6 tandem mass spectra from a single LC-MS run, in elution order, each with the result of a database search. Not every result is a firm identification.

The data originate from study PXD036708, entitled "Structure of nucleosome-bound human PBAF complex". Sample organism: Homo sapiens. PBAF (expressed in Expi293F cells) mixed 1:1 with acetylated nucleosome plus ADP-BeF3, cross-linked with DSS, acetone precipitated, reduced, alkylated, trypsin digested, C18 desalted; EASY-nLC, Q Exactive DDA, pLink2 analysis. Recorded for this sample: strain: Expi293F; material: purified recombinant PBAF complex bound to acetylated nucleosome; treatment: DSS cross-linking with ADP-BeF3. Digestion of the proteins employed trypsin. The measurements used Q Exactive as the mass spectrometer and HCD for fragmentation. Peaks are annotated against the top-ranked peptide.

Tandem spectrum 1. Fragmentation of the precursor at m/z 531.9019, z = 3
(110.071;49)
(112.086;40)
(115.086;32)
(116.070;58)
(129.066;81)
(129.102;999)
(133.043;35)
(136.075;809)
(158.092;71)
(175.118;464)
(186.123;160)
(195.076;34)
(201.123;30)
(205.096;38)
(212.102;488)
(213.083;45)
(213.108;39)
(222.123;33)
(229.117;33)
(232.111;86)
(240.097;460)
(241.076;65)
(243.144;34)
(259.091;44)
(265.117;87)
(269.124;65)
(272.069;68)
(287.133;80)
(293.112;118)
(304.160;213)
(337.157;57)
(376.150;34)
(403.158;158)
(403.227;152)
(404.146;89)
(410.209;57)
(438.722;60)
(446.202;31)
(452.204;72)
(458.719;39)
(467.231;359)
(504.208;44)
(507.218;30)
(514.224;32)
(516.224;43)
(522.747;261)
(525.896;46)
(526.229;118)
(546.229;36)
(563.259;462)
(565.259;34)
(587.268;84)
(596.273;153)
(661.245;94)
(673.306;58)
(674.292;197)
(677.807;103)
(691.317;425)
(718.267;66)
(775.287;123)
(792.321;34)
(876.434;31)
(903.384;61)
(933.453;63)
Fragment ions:
m/z 175.12: y1
m/z 304.16: y2
m/z 403.23: y3
m/z 563.26: y4
m/z 691.32: y5
m/z 410.21: y6 2+
m/z 876.43: y7
m/z 438.72: y7 2+
m/z 933.45: y8
m/z 467.23: y8 2+
m/z 522.75: y9 2+
m/z 587.27: y10 2+
m/z 446.20: y11 3+
m/z 661.25: b5
m/z 718.27: b6
m/z 775.29: b7
m/z 903.38: b8
m/z 516.22: b9 2+
m/z 158.09: y1-NH3
m/z 287.13: y2-NH3
m/z 546.23: y4-NH3
m/z 673.31: y5-H2O
m/z 674.29: y5-NH3
m/z 337.16: y5-H2O 2+
m/z 458.72: y8-NH3 2+
m/z 240.10: b2-H2O
m/z 403.16: b3-H2O
m/z 404.15: b3-NH3
m/z 507.22: b9-H2O 2+
m/z 525.90: parent-H2O 3+
m/z 526.23: parent-NH3 3+
m/z 186.12: int(GK)
m/z 201.12: int(VE-CO)
m/z 229.12: int(VE)
m/z 243.14: int(GGK)
m/z 265.12: int(EY-CO)
m/z 293.11: int(EY)
m/z 112.09: imm R-NH3
m/z 133.04: imm C(cam)
m/z 136.08: imm Y
ID: QEYEE(-h2o)GGKQC(cam)VER - 0.80

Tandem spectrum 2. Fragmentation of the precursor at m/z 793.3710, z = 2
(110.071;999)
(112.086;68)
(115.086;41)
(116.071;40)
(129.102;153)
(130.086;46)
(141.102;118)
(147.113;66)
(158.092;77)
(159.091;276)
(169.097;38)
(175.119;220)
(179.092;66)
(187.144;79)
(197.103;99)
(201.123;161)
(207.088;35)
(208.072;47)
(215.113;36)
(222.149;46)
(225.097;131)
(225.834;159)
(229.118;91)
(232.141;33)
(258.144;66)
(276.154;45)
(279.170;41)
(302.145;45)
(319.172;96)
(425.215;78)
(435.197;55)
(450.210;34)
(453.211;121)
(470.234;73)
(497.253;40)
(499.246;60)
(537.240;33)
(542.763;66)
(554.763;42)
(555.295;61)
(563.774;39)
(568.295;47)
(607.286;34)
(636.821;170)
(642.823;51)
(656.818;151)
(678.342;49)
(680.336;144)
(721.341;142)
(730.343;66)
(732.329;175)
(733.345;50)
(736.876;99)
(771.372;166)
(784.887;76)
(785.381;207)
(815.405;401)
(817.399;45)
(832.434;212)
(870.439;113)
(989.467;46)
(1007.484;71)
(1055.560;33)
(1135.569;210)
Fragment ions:
m/z 175.12: y1
m/z 319.17: y3
m/z 555.30: y5
m/z 771.37: y7
m/z 870.44: y8
m/z 1055.56: y9
m/z 678.34: y11 2+
m/z 158.09: y1-NH3
m/z 302.15: y3-NH3
m/z 453.21: int(VSEH)
m/z 110.07: imm H
m/z 112.09: imm R-NH3
m/z 159.09: imm W
ID: DDWNK(cam)VSEHVGSR - 0.75

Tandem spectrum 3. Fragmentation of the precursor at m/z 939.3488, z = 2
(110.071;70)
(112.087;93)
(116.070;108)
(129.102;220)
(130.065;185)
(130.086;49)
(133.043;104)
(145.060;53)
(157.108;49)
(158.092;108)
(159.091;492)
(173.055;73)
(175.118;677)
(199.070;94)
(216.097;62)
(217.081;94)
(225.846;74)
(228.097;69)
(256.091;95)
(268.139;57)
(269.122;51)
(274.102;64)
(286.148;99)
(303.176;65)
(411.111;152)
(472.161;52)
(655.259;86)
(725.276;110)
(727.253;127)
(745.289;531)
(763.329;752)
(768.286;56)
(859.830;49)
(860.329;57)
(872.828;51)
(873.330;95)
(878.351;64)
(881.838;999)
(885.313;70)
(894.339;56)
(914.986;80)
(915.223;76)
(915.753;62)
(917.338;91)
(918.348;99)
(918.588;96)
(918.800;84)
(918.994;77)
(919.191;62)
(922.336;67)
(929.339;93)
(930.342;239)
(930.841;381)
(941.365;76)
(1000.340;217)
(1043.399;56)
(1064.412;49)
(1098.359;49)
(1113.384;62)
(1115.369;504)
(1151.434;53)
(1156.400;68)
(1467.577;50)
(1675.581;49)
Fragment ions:
m/z 175.12: y1
m/z 303.18: y2
m/z 763.33: y6
m/z 878.35: y7
m/z 1064.41: y9
m/z 1151.43: y10
m/z 1467.58: y13
m/z 881.84: y16 2+
m/z 173.06: b2
m/z 274.10: b3
m/z 411.11: b4
m/z 727.25: b7
m/z 1000.34: b10
m/z 1115.37: b11
m/z 157.11: y1-H2O
m/z 158.09: y1-NH3
m/z 286.15: y2-NH3
m/z 860.33: y7-H2O
m/z 872.83: y16-H2O 2+
m/z 873.33: y16-NH3 2+
m/z 256.09: b3-H2O
m/z 1098.36: b11-NH3
m/z 145.06: a2
m/z 930.34: parent-H2O 2+
m/z 930.84: parent-NH3 2+
m/z 216.10: int(SQ)
m/z 112.09: imm R-NH3
m/z 133.04: imm C(cam)
m/z 159.09: imm W
ID: DGTDTSQSGEDGGC(cam)WQR with a sodium ion in place of a proton (+21.982 Da); the site is not settled - 0.90

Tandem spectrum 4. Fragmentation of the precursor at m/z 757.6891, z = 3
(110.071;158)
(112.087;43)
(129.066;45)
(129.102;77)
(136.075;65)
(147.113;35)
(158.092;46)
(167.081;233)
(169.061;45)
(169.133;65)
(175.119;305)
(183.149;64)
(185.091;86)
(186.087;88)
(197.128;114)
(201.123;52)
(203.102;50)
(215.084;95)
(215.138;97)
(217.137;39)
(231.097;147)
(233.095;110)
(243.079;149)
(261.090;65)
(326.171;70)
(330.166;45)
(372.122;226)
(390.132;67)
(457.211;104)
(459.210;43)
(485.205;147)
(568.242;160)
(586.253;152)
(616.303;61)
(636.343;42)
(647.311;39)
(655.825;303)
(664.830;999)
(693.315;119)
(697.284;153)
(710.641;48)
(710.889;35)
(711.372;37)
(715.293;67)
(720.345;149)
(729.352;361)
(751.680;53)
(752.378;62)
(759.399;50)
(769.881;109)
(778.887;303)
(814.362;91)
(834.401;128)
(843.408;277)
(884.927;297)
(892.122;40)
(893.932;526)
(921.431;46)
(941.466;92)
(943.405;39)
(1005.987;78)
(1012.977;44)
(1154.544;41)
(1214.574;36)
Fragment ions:
m/z 175.12: y1
m/z 693.32: y6
m/z 921.43: y8
m/z 616.30: y11 2+
m/z 664.83: y12 2+
m/z 729.35: y13 2+
m/z 778.89: y14 2+
m/z 843.41: y15 2+
m/z 884.93: y16 2+
m/z 941.47: y17 2+
m/z 1005.99: y18 2+
m/z 261.09: b2
m/z 390.13: b3
m/z 586.25: b5
m/z 715.29: b6
m/z 814.36: b7
m/z 943.41: b8
m/z 158.09: y1-NH3
m/z 1214.57: y11-NH3
m/z 655.83: y12-H2O 2+
m/z 720.35: y13-H2O 2+
m/z 769.88: y14-H2O 2+
m/z 834.40: y15-H2O 2+
m/z 243.08: b2-H2O
m/z 372.12: b3-H2O
m/z 485.21: b4-H2O
m/z 568.24: b5-H2O
m/z 697.28: b6-H2O
m/z 233.10: a2
m/z 751.68: parent-H2O 3+
m/z 169.13: int(IT(-h2o)-CO)
m/z 197.13: int(IT(-h2o))
m/z 326.17: int(EIT(-h2o))
m/z 457.21: int(MEIT(-h2o))
m/z 636.34: int(PPGRLD)
m/z 112.09: imm R-NH3
ID: EMEIT(-h2o)EVEPPGRLDSSTQDR - 0.70; alternatively EMEITE(-h2o)VEPPGRLDSSTQDR - 0.15
Positional isomers that this scan does not fully resolve.

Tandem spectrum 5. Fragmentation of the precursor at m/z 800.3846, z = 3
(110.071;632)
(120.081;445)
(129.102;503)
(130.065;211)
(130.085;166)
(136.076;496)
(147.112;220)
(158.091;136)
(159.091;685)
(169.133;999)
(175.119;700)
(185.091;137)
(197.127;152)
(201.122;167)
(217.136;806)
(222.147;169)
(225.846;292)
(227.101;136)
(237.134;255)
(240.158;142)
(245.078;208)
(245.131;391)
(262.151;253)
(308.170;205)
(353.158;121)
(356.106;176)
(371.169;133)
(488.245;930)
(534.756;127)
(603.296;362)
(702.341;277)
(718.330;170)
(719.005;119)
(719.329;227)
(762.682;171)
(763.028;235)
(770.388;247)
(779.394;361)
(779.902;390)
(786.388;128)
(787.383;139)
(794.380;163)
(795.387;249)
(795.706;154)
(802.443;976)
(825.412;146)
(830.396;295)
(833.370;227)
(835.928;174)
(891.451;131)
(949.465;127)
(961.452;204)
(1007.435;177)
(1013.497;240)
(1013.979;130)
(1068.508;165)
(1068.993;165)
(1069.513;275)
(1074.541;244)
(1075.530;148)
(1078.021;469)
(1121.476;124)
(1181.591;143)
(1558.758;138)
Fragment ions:
m/z 175.12: y1
m/z 718.33: y6
m/z 833.37: y7
m/z 961.45: y8
m/z 1074.54: y9
m/z 779.39: y13 2+
m/z 835.93: y14 2+
m/z 891.45: y15 2+
m/z 1013.50: y17 2+
m/z 1078.02: y18 2+
m/z 719.01: y18 3+
m/z 245.13: b2
m/z 158.09: y1-NH3
m/z 770.39: y13-H2O 2+
m/z 1068.99: y18-H2O 2+
m/z 1069.51: y18-NH3 2+
m/z 217.14: a2
m/z 794.38: parent-H2O 3+
m/z 353.16: int(PSW-H2O)
m/z 356.11: int(EDE(-h2o))
m/z 371.17: int(PSW)
m/z 159.09: imm W
m/z 779.90: y13 2+ isotope
ID: LMEEDE(-h2o)LPSWIIKDDAEVER - 0.60; alternatively LMEED(-h2o)ELPSWIIKDDAEVER - 0.15; alternatively LMEE(-h2o)DELPSWIIKDDAEVER - 0.05; alternatively LMEEDELPS(-h2o)WIIKDDAEVER - 0.05
Positional isomers that this scan does not fully resolve.

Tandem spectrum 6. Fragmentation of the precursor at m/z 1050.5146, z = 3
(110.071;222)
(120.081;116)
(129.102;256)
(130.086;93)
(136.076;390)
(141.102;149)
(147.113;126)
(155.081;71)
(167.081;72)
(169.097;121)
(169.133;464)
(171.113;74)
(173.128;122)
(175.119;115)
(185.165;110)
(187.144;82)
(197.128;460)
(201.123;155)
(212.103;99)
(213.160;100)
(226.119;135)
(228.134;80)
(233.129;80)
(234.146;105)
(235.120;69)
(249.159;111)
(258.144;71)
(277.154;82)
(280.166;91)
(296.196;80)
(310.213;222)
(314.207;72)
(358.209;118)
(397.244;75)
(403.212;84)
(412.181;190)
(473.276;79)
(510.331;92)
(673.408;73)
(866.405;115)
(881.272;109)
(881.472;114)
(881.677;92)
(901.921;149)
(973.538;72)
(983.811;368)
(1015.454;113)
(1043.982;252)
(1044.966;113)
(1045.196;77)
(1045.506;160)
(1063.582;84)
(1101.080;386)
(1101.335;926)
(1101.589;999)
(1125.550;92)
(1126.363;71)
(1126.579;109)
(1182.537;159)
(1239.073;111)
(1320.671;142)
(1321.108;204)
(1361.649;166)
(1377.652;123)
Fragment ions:
m/z 147.11: y1
m/z 234.15: y2
m/z 1361.65: y12
m/z 1043.98: y19 2+
m/z 1182.54: y21 2+
m/z 1239.07: y22 2+
m/z 983.81: y26 3+
m/z 201.12: b2
m/z 397.24: b4
m/z 510.33: b5
m/z 1063.58: b9
m/z 129.10: y1-H2O
m/z 130.09: y1-NH3
m/z 258.14: y5-NH3 2+
m/z 280.17: b3-H2O
m/z 173.13: a2
m/z 310.21: int(PVL)
m/z 473.28: int(PVLY)
m/z 110.07: imm H
m/z 120.08: imm F
m/z 136.08: imm Y
ID: VTPVLYLNYGPYSSYAPHYD(-h2o)STFANISK - 0.15; alternatively VTPVLYLNYGPYSSYAPHYDST(-h2o)FANISK - 0.10; alternatively VTPVLYLNYGPYSSYAPHYDS(-h2o)TFANISK - 0.10
Positional isomers that this scan does not fully resolve.